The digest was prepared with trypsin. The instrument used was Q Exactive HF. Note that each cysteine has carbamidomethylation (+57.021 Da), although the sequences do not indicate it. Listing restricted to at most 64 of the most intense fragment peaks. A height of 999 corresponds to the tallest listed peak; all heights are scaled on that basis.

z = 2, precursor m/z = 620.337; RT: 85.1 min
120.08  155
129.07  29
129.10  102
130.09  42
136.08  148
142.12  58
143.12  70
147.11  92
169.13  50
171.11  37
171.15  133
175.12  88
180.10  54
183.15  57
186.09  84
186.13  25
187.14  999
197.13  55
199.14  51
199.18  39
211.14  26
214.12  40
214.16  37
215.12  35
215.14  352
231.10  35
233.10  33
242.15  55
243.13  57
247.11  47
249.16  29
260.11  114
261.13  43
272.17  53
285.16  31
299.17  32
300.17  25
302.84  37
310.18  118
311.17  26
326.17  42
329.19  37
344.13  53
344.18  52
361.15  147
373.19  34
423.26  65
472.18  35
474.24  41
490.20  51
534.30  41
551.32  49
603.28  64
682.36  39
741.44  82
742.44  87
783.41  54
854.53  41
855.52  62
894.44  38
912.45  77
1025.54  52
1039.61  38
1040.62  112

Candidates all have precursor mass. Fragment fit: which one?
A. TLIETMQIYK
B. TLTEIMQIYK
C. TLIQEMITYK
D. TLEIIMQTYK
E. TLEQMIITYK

A, peptide TLIETMQIYK. Matches (b and y ions) = 9 for A, 7 for B, 5 for C, 6 for D and 6 for E.

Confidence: very high, 99%
Marked peaks:
129.10 → y1-H2O
130.09 → y1-NH3
136.08 → Imm-Y
147.11 → y1
187.14 → a2
197.13 → b2-H2O
214.16 → QI-CO internal
215.14 → b2
231.10 → ET internal
233.10 → TM internal
242.15 → QI internal
243.13 → IE internal
260.11 → MQ internal
310.18 → y2
326.17 → IET-H2O internal
344.18 → IET internal
361.15 → TMQ internal
373.19 → MQI internal
423.26 → y3
474.24 → TMQI internal
490.20 → ETMQ internal
534.30 → y4-NH3
551.32 → y4
682.36 → y5
783.41 → y6
894.44 → y7-H2O
912.45 → y7
1025.54 → y8